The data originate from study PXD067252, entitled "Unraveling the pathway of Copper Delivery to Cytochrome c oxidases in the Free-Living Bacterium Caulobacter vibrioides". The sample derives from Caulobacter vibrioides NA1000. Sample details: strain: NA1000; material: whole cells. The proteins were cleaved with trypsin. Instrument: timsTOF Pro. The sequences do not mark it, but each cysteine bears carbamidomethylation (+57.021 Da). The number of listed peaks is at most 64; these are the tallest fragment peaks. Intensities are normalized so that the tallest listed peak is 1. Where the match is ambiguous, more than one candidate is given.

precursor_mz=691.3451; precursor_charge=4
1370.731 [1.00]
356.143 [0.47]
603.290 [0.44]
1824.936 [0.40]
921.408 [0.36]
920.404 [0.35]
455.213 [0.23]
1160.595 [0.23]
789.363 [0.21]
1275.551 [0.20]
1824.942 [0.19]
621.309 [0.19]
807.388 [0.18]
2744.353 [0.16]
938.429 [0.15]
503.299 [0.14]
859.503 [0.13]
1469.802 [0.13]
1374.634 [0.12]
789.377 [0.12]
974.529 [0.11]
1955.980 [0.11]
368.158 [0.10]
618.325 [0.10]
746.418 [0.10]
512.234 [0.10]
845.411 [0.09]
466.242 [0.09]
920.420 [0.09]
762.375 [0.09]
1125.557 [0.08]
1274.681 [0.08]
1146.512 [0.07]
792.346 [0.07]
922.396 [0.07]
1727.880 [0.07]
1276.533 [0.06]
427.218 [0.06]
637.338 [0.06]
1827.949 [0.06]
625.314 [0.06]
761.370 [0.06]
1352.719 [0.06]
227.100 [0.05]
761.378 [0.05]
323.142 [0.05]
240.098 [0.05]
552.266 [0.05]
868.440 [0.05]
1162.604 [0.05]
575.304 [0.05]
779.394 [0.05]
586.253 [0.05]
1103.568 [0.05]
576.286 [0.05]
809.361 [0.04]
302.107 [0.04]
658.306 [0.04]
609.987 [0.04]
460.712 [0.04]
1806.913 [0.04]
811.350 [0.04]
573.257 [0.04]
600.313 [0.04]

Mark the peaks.
| m/z | ion |
|---|---|
| 503.299 | y4 |
| 618.325 | y5 +D |
| 746.418 | y6 +K |
| 859.503 | y7 +L |
| 974.529 | y8 +D |
| 1103.568 | y9 +E |
| 1160.595 | y10 +G |
| 637.338 | y11^2 +L |
| 1370.731 | y12 +P |
| 1469.802 | y13 +V |
| 1727.880 | y15 +EE |
| 1824.936 | y16 +P |
| 1955.980 | y17 +M |
| 621.309 | b5 |
| 807.388 | b6 +W |
| 938.429 | b7 +M |
| 600.313 | y5-H2O |
| 1352.719 | y12-H2O |
| 1806.913 | y16-H2O |
| 240.098 | b2-NH3 |
| 368.158 | b3-NH3 |
| 466.242 | b4-H2O |
| 789.377 | b6-H2O |
| 920.420 | b7-H2O |
| 921.408 | b7-NH3 |
| 460.712 | b7-H2O^2 |
| 1146.512 | b9-H2O |
| 1275.551 | b10-H2O |
| 1276.533 | b10-NH3 |
| 1374.634 | b11-H2O |
| 779.394 | a6 |
| 356.143 | internal PEE |
| 455.213 | internal PEEV |
| 512.234 | internal PLGED |
| 552.266 | internal PEEVP |
| 625.314 | internal PLGEDL |

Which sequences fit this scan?
QQQVHWMPEEVPLGEDLKDWAVK [very strong, 99%]

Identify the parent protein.
Ribonucleoside-diphosphate reductase subunit beta (CCNA_00261, A0A0H3C4U9), residues 34 to 56.